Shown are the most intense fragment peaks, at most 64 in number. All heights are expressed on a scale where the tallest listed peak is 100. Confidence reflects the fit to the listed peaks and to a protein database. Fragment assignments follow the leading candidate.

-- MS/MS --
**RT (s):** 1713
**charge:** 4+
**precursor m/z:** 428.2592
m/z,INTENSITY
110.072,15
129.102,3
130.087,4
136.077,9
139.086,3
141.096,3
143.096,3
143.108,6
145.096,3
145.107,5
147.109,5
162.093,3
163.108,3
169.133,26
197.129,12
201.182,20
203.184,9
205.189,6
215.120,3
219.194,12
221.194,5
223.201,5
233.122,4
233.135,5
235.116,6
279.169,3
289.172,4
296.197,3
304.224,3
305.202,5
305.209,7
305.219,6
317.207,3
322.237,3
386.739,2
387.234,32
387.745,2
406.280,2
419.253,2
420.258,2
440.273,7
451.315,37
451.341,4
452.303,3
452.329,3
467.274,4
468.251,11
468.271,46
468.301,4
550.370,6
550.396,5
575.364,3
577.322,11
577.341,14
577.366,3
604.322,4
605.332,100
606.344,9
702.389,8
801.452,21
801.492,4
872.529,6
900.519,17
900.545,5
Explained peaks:
- 110.072: immonium H
- 136.077: immonium Y
- 169.133: internal PV-28
- 197.129: internal PV
- 235.116: internal HP
- 296.197: internal PVV
- 305.209: whole tag
- 451.315: y1
- 468.271: b1
- 577.341: a2
- 605.332: b2
- 702.389: b3
- 801.452: b4
- 872.529: a5
- 900.519: b5
Leading candidate: [+304.2054]-YHPVVPYVK[+304.2054] (confidence 99%)
Chemical formula: C69[13C]14H128N18[15N]2O18; Calculated mass: 1709.0126 Da; Explained intensity: 55%; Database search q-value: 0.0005; Residues the ladder does not order: P6-V8

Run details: The sample was obtained from Felis catus. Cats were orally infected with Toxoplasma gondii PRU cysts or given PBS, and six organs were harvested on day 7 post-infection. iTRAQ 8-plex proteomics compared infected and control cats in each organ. Protein digestion was performed with trypsin. The instrument used was TripleTOF 5600.